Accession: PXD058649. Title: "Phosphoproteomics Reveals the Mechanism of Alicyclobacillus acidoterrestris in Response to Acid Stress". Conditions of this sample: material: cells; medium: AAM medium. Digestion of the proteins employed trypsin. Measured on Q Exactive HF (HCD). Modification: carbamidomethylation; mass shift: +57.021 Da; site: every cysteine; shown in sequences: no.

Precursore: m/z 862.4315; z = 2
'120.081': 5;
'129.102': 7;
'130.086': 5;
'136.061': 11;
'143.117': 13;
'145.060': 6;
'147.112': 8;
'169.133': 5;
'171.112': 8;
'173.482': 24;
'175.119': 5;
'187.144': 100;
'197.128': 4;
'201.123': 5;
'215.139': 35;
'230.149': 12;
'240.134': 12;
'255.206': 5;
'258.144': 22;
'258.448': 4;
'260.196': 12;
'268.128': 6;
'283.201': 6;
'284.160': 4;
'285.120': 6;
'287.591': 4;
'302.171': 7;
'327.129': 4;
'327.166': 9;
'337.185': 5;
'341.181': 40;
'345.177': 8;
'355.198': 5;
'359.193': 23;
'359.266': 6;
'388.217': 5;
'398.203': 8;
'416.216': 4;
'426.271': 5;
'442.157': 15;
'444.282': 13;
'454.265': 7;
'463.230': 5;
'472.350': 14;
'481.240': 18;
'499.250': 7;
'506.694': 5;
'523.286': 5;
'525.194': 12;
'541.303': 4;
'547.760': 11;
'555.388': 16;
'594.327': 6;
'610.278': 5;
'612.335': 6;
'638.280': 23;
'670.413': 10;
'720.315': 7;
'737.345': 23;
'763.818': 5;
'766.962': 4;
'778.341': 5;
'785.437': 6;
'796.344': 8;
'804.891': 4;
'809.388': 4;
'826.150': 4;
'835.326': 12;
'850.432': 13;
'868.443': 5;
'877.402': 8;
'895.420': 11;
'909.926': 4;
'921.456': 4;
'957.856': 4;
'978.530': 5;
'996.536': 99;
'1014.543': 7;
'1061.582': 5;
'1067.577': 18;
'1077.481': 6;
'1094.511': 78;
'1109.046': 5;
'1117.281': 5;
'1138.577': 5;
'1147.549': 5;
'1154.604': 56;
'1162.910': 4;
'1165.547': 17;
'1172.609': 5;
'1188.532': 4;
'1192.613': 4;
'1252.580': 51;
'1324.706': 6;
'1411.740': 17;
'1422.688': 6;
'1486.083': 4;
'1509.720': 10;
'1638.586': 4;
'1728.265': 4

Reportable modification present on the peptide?
Yes, the following: phosphorylation on T12.

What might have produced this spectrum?
TISGISAPNDDT(+79.97)LVIK [99%]

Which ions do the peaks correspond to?
- 187.144: a2
- 996.536: y9-H3PO4
- 1094.511: y9
- 1154.604: y11-H3PO4
- 1252.580: y11
- 341.181: b4-H2O
- 215.139: b2
- 359.193: b4
- 258.144: internal ISG
- 1067.577: y10-H3PO4
- 1165.547: y10
- 1411.740: y14-H3PO4
- 555.388: y5-H3PO4
- 442.157: internal PNDD
- 472.350: y4
- 143.117: internal GI-CO
- 240.134: internal ISG-H2O
- 260.196: y2
- 547.760: y9 2+
- 1509.720: y14
- 670.413: y6-H3PO4
- 171.112: internal GI
- 147.112: y1
- 345.177: internal SGIS
- 302.171: b3
- 129.102: y1-H2O
- 454.265: b5-H2O
- 1077.481: y9-NH3
- 612.335: b7-H2O
- 785.437: y7-H3PO4
- 1324.706: y13-H3PO4
- 359.266: y3
- 1422.688: y13
- 145.060: internal SG
- 1147.549: y10-H2O
- 201.123: internal IS
- 130.086: y1-NH3
- 197.128: b2-H2O
- 284.160: b3-H2O
- 541.303: b6-H2O
- 327.129: internal PND

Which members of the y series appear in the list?
y1, y2, y3, y4, y9, y10, y11, y13 and y14.